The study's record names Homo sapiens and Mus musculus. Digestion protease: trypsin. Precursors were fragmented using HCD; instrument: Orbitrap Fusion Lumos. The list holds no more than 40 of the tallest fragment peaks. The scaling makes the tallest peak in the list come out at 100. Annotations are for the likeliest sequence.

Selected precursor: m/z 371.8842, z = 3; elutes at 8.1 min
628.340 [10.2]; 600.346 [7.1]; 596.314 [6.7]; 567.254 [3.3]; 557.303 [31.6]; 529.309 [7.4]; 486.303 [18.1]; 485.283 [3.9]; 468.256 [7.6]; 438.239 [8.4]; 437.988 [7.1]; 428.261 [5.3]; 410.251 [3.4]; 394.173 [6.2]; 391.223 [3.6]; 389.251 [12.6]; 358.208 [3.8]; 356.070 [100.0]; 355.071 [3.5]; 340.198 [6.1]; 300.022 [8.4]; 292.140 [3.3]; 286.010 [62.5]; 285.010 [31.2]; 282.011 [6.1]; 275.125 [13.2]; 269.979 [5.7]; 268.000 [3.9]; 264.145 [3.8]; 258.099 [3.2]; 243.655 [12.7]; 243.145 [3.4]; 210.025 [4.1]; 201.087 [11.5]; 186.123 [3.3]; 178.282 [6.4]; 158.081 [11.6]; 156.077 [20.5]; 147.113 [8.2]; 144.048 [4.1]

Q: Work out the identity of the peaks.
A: 147.113: y1 +K, 389.251: y4 +GGK, 486.303: y5 +P, 243.655: y5^2, 428.261: b4, 557.303: b5 +E, 628.340: b6 +A, 410.251: b4-H2O, 529.309: a5, 600.346: a6, 243.145: int(GGK), 340.198: int(PGGK)

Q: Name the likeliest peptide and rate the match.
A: ARLSEAPGGKK [99%]

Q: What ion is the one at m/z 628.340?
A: m/z 628.340 represents b6, namely the first 6 residues (ARLSEA), charge 1+.